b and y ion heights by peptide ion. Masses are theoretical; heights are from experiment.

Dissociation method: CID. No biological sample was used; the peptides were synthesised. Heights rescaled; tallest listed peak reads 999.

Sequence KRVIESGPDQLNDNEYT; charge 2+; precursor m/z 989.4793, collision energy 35
283.129	9	y2
285.203	8	b2
384.272	14	b3
412.171	6	y3
434.256	3	b8^2
491.769	8	b9^2
497.356	80	b4
526.214	27	y4
612.341	17	b11^2
626.398	184	b5
641.241	8	y5
669.362	38	b12^2
713.430	59	b6
726.876	199	b13^2
755.284	27	y6
770.452	96	b7
783.897	138	b14^2
848.418	525	b15^2
867.505	25	b8
868.368	58	y7
925.432	75	y16^2
929.950	999	b16^2
982.532	369	b9
996.427	18	y8
1110.590	135	b10
1111.454	86	y9
1208.507	47	y10
1223.674	182	b11
1265.528	60	y11
1337.717	106	b12
1352.560	84	y12
1452.744	249	b13
1481.603	32	y13
1566.787	6	b14
1594.687	5	y14
1693.755	7	y15
1695.830	8	b15
1849.856	10	y16

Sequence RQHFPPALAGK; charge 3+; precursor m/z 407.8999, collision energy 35
143.087	2	b2^2
147.113	22	y1
194.631	3	y4^2
204.134	5	y2
211.617	44	b3^2
230.150	3	y5^2
275.171	8	y3
278.676	24	y6^2
285.151	306	b4^2
285.167	306	b2
327.203	999	y7^2
333.677	95	b5^2
382.204	44	b6^2
388.255	62	y4
417.722	17	b7^2
422.226	509	b3
459.293	23	y5
469.266	12	y9^2
474.264	29	b8^2
509.783	56	b9^2
533.296	4	y10^2
538.293	47	b10^2
556.345	220	y6
569.294	447	b4
653.398	464	y7
666.347	3	b5
763.400	1	b6
800.466	10	y8
834.437	3	b7
937.525	1	y9

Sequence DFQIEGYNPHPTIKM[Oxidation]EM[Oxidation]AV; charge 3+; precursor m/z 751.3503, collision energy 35
263.103	45	b2
336.159	6	y3
391.161	174	b3
427.212	102	y7^2
465.201	38	y4
504.245	153	b4
526.262	29	y9^2
594.791	151	y10^2
633.288	151	b5
643.318	244	y11^2
649.794	125	b11^2
690.309	125	b6
700.318	354	b12^2
700.339	354	y12^2
740.332	158	y6
781.871	132	y13^2
810.381	772	y14^2
820.907	57	b14^2
853.373	136	b7
853.416	136	y7
874.903	999	y15^2
894.425	33	b15^2
931.445	614	y16^2
954.463	151	y8
967.416	66	b8
995.474	196	y17^2
1032.464	66	b17^2
1051.516	77	y9
1064.468	36	b9
1067.982	118	b18^2
1069.008	17	y18^2
1188.575	53	y10
1201.527	31	b10
1285.628	16	y11
1399.628	3	b12
1399.671	3	y12
1512.712	2	b13
1640.807	3	b14

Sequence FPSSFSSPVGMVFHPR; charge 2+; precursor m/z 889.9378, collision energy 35
272.172	116	y2
332.160	17	b3
409.231	109	y3
419.193	34	b4
520.279	60	y9^2
556.299	187	y4
566.261	43	b5
607.311	31	y11^2
653.293	27	b6
655.367	202	y5
680.845	22	y12^2
724.361	73	y13^2
740.325	55	b7
754.356	7	b14^2
786.408	75	y6
837.378	11	b8
843.429	312	y7
936.446	45	b9
942.498	53	y8
993.468	12	b10
1039.551	999	y9
1124.508	37	b11
1126.583	386	y10
1213.615	504	y11
1223.577	56	b12
1360.683	137	y12
1370.645	56	b13
1447.715	88	y13
1507.704	326	b14
1534.747	105	y14
1604.757	11	b15
1631.800	3	y15

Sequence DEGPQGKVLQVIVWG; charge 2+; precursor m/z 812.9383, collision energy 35
245.077	37	b2
262.119	54	y2
302.098	3	b3
361.187	56	y3
399.151	10	b4
406.201	1	b8^2
462.743	2	b9^2
474.271	39	y4
521.326	4	y9^2
526.772	33	b10^2
527.210	19	b5
573.340	17	y5
576.306	214	b11^2
584.231	6	b6
632.848	464	b12^2
662.393	12	y12^2
682.383	999	b13^2
690.904	19	y13^2
701.398	34	y6
712.326	49	b7
755.425	13	y14^2
775.422	910	b14^2
913.551	5	y8
924.479	53	b9
1041.646	1	y9
1052.537	50	b10
1098.667	6	y10
1151.605	156	b11
1226.726	1	y11
1264.690	186	b12
1323.778	1	y12
1363.758	201	b13
1380.800	2	y13

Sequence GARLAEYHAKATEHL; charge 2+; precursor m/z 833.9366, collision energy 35
269.161	29	y2
385.214	41	y7^2
449.730	48	b8^2
469.288	71	b5
485.249	162	b9^2
499.251	58	y4
570.288	143	y5
598.331	108	b6
698.383	133	y6
761.394	48	b7
768.389	999	b14^2
769.420	399	y7
805.426	21	y14^2
898.453	92	b8
906.479	30	y8
969.490	97	b9
1069.542	16	y9
1097.585	212	b10
1168.622	97	b11
1198.585	25	y10
1269.622	37	y11
1269.670	37	b12
1398.712	174	b13

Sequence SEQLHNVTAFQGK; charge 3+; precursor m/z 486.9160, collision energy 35
147.113	6	y1
204.134	18	y2
217.082	263	b2
240.134	10	y4^2
275.653	39	y5^2
298.145	14	b5^2
326.177	163	y6^2
332.193	32	y3
345.140	63	b3
355.167	42	b6^2
375.711	15	y7^2
404.701	390	b7^2
432.732	90	y8^2
455.225	569	b8^2
458.225	65	b4
479.261	283	y4
490.743	2	b9^2
501.262	209	y9^2
550.298	686	y5
557.804	317	y10^2
564.278	42	b10^2
595.283	71	b5
621.833	999	y11^2
628.307	32	b11^2
651.346	873	y6
656.818	28	b12^2
686.354	40	y12^2
709.326	59	b6
750.414	27	y7
808.395	124	b7
864.457	31	y8
909.442	16	b8
980.480	6	b9
1001.516	8	y9